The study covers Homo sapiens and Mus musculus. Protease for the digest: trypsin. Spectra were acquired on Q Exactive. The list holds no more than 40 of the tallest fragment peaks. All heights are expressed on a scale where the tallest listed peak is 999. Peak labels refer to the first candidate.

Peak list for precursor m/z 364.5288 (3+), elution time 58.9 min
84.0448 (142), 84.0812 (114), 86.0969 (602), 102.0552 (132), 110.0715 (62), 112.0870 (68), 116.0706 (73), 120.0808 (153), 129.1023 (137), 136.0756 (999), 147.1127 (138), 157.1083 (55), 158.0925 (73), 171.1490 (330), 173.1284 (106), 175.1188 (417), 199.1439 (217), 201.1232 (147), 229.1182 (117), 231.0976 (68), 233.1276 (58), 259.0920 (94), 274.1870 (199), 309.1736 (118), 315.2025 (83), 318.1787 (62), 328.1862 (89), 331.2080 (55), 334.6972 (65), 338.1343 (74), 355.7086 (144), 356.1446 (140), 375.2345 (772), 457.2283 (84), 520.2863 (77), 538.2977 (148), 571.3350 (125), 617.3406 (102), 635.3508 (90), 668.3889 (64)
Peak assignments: 175.1188 is y1 +R, 274.1870 is y2 +V, 375.2345 is y3 +T, 538.2977 is y4 +Y, 635.3508 is y5 +P, 318.1787 is y5++, 199.1439 is b2 +VV, 328.1862 is b3 +E, 457.2283 is b4 +E, 157.1083 is y1-H2O, 158.0925 is y1-NH3, 520.2863 is y4-H2O, 617.3406 is y5-H2O, 309.1736 is y5-H2O++, 171.1490 is a2, 173.1284 is int TV-CO, 201.1232 is int TV, 229.1182 is int VE, 231.0976 is int EE-CO, 259.0920 is int EE, 338.1343 is int EEP-H2O, 356.1446 is int EEP, 84.0448 is imm. E-H2O, 102.0552 is imm. E, 112.0870 is imm. R-NH3, 136.0756 is imm. Y
Best candidate: VVEEPYTVR [secure, 99%]
Mods: none | Chemical formula: C49H78N12O16 | Mass error: -1.2 ppm | Matched intensity: 72% | Cleavages seen: 7 of 8 | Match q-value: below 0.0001 | Precursor neutral mass: 1090.565 Da | Residues whose order the peaks leave open: none